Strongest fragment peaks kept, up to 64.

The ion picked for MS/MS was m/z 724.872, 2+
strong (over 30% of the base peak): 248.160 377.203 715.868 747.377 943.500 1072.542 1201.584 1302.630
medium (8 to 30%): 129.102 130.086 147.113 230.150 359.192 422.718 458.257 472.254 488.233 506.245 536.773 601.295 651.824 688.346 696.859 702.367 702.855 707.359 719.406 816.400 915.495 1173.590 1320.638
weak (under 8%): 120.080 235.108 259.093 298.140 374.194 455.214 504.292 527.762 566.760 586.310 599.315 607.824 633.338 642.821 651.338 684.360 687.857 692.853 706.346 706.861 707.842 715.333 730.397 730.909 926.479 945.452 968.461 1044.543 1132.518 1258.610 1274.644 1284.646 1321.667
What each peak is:
y(1)	147.113
y(2)	248.160
y(3)	377.203
y(4)	506.245
y(6)	702.367
y(8)	945.452
y(10)^2+	607.824
y(11)^2+	651.338
b(2)	235.108
b(4)	504.292
b(5)	633.338
b(6)	747.377
b(6)^2+	374.194
b(7)^2+	422.718
b(8)	943.500
b(8)^2+	472.254
b(9)	1072.542
b(9)^2+	536.773
b(10)	1201.584
b(10)^2+	601.295
b(11)	1302.630
b(11)^2+	651.824
y(1)-H2O	129.102
y(1)-NH3	130.086
y(2)-H2O	230.150
y(3)-H2O	359.192
y(4)-H2O	488.233
y(6)-H2O	684.360
y(10)-NH3^2+	599.315
b(8)-NH3	926.479
b(11)-H2O^2+	642.821
a(9)	1044.543
a(10)	1173.590
a(11)	1274.644
precursor-H2O^2+	715.868
internal-EE	259.093
internal-PVEE	455.214
immonium F	120.080
Peptide: FSLRENPVEETK
Estimated probability: 99%
Mods: none; Molecular formula: C63H101N17O22; Theoretical neutral mass: 1447.7307 Da; Share of listed intensity explained: 81%; Bonds covered: 10 of 11; Precursor neutral mass: 1447.729 Da

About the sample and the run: Sample conditions: run type: standard. Note that fragmentation was by HCD. Sample: chemically synthesised peptides.